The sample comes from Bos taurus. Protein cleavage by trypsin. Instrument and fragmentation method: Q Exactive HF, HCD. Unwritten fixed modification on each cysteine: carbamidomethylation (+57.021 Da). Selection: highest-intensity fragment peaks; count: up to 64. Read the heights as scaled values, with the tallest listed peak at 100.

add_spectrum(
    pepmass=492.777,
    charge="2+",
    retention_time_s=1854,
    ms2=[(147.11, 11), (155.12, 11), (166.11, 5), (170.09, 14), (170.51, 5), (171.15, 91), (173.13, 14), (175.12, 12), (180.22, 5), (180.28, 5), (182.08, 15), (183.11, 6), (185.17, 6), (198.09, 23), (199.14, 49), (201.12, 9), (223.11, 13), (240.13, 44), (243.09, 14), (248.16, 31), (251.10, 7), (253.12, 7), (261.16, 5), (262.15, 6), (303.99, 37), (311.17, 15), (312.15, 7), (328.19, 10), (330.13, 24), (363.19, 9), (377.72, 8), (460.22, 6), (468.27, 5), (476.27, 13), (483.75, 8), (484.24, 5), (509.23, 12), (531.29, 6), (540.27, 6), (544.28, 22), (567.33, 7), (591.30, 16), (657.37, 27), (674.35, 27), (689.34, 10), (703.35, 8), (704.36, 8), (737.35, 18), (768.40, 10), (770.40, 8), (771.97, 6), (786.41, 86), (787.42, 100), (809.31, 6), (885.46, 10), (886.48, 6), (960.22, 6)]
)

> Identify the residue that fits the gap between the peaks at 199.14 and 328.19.
A gap of 129.05 fits glutamate (E), residue mass 129.04.

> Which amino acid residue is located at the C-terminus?
That is arginine (R).

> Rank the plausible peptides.
VVELSQGPR - near certain

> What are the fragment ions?
- a2, 171.15
- y1, 175.12
- b2, 199.14
- b3, 328.19
- y5, 544.28
- y6, 657.37
- y7-H2O, 768.40
- y7, 786.41

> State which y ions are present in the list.
y1, y5, y6 and y7.

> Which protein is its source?
Ubiquitin specific peptidase 35 (USP35, A0AAA9SJC0), residues 868 to 876.

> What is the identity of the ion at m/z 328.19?
The ion at m/z 328.19 is b3, corresponding to the first 3 residues (VVE), charge 1+.